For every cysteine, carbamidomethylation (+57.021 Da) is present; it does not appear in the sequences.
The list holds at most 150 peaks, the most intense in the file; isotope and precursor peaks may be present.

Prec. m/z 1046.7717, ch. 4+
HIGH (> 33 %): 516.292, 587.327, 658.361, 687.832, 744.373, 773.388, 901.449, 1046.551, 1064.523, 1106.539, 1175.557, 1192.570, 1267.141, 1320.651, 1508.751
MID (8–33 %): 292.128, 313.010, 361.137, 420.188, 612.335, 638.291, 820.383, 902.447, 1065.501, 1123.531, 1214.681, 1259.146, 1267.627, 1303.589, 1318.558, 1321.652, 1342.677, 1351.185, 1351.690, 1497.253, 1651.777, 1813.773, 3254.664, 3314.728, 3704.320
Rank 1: QVQEFLKDGDDVIIIGVFKGESDPAYQQYQDAANNLR
P(correct): 90%
Other contenders: n/a
Elemental formula: C185H283N49O62
Theoretical neutral mass: 4183.0498 Da
Share of listed intensity explained: 67%
Bond coverage: 13 of 36
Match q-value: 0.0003
From protein: Protein disulfide-isomerase A4 (PDIA4, P13667)
Position in protein: 295-331
Species: Homo sapiens
Neutral mass: 4183.058 Da
Identified fragments: 292.128 [internal-YQ] | 420.188 [internal-YQQ] | 516.292 [y4] | 587.327 [y5] | 638.291 [b11++] | 658.361 [y6] | 687.832 [b12++] | 744.373 [b13++] | 773.388 [y7] | 901.449 [y8] | 902.447 [y8 M+1] | 1064.523 [y9] | 1175.557 [y10-NH3] | 1192.570 [y10] | 1267.141 [b23++] | 1303.589 [y11-NH3] | 1320.651 [y11] | 1321.652 [y11 M+1] | 1342.677 [b25-NH3++] | 1351.185 [b25++] | 1351.690 [b25++ M+1] | 1651.777 [y14]

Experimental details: Taxon: Homo sapiens. The study tests whether the SELENON p.Arg189Ter nonsense variant undergoes translational readthrough by looking for peptides downstream of the premature stop codon. HEK293 cells expressing wild-type or R189* SELENON, grown with sodium selenite, were analysed as whole-cell lysates and as FLAG immunoprecipitates, one run each. Experimental condition: strain: HEK293; material: cultured cells; genotype: expressing SELENON R189* nonsense variant (FLAG-tagged); treatment: sodium selenite; dose: 1 µM; extract: FLAG immunoprecipitation, gel-separated. Cleaved with trypsin. Run on Q Exactive, fragmented with HCD.